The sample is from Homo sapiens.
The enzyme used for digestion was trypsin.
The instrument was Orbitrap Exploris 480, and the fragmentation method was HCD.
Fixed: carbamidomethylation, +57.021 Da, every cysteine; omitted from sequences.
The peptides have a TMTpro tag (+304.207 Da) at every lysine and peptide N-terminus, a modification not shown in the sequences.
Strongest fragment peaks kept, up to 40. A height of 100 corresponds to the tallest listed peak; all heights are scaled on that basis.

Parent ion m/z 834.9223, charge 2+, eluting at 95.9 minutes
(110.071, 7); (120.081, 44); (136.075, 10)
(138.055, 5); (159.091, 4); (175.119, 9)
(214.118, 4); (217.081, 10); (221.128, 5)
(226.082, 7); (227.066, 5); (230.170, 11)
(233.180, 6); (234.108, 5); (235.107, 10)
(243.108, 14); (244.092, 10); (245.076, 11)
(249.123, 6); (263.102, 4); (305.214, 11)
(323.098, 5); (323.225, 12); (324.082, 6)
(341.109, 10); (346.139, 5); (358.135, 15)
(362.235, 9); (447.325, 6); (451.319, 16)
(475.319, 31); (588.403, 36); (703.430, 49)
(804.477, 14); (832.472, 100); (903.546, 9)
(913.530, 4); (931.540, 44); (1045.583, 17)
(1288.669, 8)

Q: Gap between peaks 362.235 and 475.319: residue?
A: The gap comes to 113.084. The residue that fits is leucine or isoleucine (L/I), residue mass 113.084.

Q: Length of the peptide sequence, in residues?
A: Residue count: 12.

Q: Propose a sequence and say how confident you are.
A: GLIDEVNQDFTN
Certainty: near certain, 99%
Other contenders: none

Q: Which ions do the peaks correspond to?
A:
m/z 120.081: F immonium
m/z 214.118: int(VN)
m/z 217.081: y2-17
m/z 221.128: int(FT-28)
m/z 227.066: int(DE-18)
m/z 234.108: y2
m/z 235.107: int(DF-28)
m/z 243.108: int(NQ)
m/z 244.092: int(QD)
m/z 245.076: int(DE)
m/z 249.123: int(FT)
m/z 263.102: int(DF)
m/z 305.214: intact tag
m/z 358.135: int(NQD)
m/z 362.235: b1
m/z 447.325: a2
m/z 475.319: b2
m/z 588.403: b3
m/z 703.430: b4
m/z 804.477: a5
m/z 832.472: b5
m/z 903.546: a6
m/z 913.530: b6-18
m/z 931.540: b6
m/z 1045.583: b7
m/z 1288.669: b9

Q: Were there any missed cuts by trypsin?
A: No site was missed.

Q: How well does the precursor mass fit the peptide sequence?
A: The calculated m/z comes out at 834.9236, for an error of -1.6 ppm.